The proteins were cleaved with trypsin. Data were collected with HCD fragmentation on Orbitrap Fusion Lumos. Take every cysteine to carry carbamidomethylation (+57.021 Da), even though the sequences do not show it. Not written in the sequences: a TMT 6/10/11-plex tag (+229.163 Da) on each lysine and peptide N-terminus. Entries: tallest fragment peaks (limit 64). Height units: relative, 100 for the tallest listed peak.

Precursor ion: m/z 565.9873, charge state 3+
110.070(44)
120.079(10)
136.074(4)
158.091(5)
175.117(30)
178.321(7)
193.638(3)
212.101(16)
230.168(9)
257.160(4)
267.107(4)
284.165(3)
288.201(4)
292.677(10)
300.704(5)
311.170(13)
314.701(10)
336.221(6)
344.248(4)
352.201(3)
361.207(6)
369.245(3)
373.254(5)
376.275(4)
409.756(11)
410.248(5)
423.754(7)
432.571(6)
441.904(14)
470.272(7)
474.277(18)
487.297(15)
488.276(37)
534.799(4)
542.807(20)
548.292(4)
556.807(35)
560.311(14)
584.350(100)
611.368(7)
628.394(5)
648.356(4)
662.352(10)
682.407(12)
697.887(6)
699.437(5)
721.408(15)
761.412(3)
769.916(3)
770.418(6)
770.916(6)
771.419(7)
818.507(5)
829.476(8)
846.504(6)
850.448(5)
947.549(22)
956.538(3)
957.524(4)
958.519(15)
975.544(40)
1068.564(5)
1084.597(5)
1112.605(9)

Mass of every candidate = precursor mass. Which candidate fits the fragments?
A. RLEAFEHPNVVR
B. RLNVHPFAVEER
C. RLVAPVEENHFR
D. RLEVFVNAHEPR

It's A: RLEAFEHPNVVR.

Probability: 0.99
Peak assignments:
175.117  y1
373.254  y3
487.297  y4
584.350  y5
292.677  y5++
721.408  y6
361.207  y6++
850.448  y7
1068.564  y9
193.638  b1++
628.394  b3
314.701  b3++
699.437  b4
846.504  b5
423.754  b5++
975.544  b6
488.276  b6++
1112.605  b7
556.807  b7++
662.352  b9++
761.412  b11++
158.091  y1-NH3
257.160  y2-NH3
470.272  y4-NH3
284.165  y5-NH3++
611.368  b3-NH3
682.407  b4-NH3
829.476  b5-NH3
957.524  b6-H2O
958.519  b6-NH3
548.292  b7-NH3++
818.507  a5
947.549  a6
560.311  parent-NH3+++
212.101  internal-PN
267.107  internal-EH
311.170  internal-PNV
110.070  immonium H
120.079  immonium F
230.168  intact tag